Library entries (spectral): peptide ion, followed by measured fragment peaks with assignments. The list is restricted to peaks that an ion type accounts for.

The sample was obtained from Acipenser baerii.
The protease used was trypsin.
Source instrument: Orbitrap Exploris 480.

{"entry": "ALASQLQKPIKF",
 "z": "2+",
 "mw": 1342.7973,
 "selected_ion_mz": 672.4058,
 "masses": [120.08, 157.13, 159.08, 183.15, 185.13, 211.14, 216.10, 256.16, 269.13, 277.15, 287.13, 294.18, 329.18, 339.24, 400.22, 457.24, 471.25, 504.32, 566.33, 584.34, 632.41, 712.40, 743.45, 760.47, 873.56, 1001.61, 1050.63, 1088.65, 1141.67, 1159.68, 1272.77],
 "heights": [9, 100, 11, 12, 93, 21, 20, 28, 8, 7, 14, 50, 10, 26, 12, 7, 9, 48, 5, 11, 32, 7, 14, 23, 45, 15, 17, 75, 5, 30, 10],
 "ion": ["Imm-F", "a2", "internal AS", "internal PI-CO", "b2", "internal PI", "internal SQ", "b3", "internal ASQ-H2O", "y2-NH3", "internal ASQ", "y2", "internal SQL", "internal KPI", "internal LASQ", "internal SQLQ", "b5", "y4", "b6-H2O", "b6", "y5", "b7", "y6-NH3", "y6", "y7", "y8", "b10", "y9", "y10-H2O", "y10", "y11"]}
ID confidence: 99%

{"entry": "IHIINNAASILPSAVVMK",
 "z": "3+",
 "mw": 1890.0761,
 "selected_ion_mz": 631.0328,
 "masses": [104.05, 110.07, 129.10, 147.11, 201.12, 251.15, 272.16, 278.15, 355.20, 364.23, 377.22, 454.27, 477.32, 515.30, 585.31, 591.36, 634.36, 688.38, 705.40, 731.41, 748.44, 759.42, 776.44, 844.50, 847.48, 916.50, 934.51, 957.58, 1044.61, 1047.59, 1115.66],
 "heights": [5, 5, 10, 12, 9, 18, 5, 11, 28, 21, 10, 22, 9, 4, 6, 13, 10, 5, 45, 100, 6, 4, 47, 25, 15, 58, 23, 5, 15, 7, 7],
 "ion": ["Imm-M", "Imm-H", "y1-H2O", "y1", "internal SI", "b2", "internal ASI", "y2", "internal PSAV", "b3", "y3", "internal PSAVV", "b4", "b10-H2O(2+)", "internal PSAVVM", "b5", "y6", "b6-NH3", "b6", "y7", "a7", "b7-NH3", "b7", "y8", "b8", "b9-H2O", "b9", "y9", "y10", "b10", "y11"]}
ID confidence: 99%

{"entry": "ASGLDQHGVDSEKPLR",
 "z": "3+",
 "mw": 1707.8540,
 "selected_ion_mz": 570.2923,
 "masses": [110.07, 131.08, 143.12, 159.08, 171.11, 175.12, 198.09, 381.15, 385.26, 546.61, 729.43, 747.39, 844.46, 943.52, 1000.54, 1137.60, 1248.64, 1380.69, 1550.79, 1637.82],
 "heights": [69, 36, 13, 24, 16, 38, 30, 9, 44, 11, 47, 9, 45, 19, 100, 94, 48, 54, 47, 42],
 "ion": ["Imm-H", "a2", "internal GL-CO", "b2", "internal GL", "y1", "b3-H2O", "internal DQH", "y3", "y15(3+)", "y6", "y13(2+)", "y7", "y8", "y9", "y10", "y11-NH3", "y12", "y14", "y15"]}
ID confidence: 99%